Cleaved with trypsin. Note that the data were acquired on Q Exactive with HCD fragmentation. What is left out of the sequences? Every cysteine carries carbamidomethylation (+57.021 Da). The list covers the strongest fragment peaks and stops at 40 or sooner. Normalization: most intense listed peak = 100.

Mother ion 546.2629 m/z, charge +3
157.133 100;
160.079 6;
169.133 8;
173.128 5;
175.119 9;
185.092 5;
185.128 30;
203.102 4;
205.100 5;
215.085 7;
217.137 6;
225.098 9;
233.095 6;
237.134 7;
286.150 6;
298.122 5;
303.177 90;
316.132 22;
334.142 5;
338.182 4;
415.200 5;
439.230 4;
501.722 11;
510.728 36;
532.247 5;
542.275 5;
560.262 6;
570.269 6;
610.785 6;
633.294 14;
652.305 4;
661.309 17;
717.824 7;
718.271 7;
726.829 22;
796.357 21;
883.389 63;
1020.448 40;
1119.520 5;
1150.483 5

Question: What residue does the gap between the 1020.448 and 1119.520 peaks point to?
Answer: The spacing of 99.072 matches valine (V), whose residue mass is 99.068.

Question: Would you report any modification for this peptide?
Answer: No, none.

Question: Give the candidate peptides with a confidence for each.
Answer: ALMTTVHSYTNDQR
How sure: 0.99

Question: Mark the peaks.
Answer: 175.119 -> y1 +R, 303.177 -> y2 +Q, 532.247 -> y4 +ND, 633.294 -> y5 +T, 796.357 -> y6 +Y, 883.389 -> y7 +S, 1020.448 -> y8 +H, 510.728 -> y8^2+, 1119.520 -> y9 +V, 560.262 -> y9^2+, 610.785 -> y10^2+ +T, 661.309 -> y11^2+ +T, 726.829 -> y12^2+ +M, 185.128 -> b2 +AL, 286.150 -> y2-17, 501.722 -> y8-18^2+, 652.305 -> y11-18^2+, 717.824 -> y12-18^2+, 157.133 -> a2, 185.092 -> internal TT-18, 203.102 -> internal TT, 205.100 -> internal MT-28, 215.085 -> internal MT-18, 225.098 -> internal HS, 233.095 -> internal MT, 237.134 -> internal VH, 316.132 -> internal MTT-18, 334.142 -> internal MTT, 338.182 -> internal TVH, 439.230 -> internal TTVH

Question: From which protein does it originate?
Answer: Glyceraldehyde-3-phosphate dehydrogenase (gap, B5Y8H9, Coprothermobacter proteolyticus), residues 174 to 187.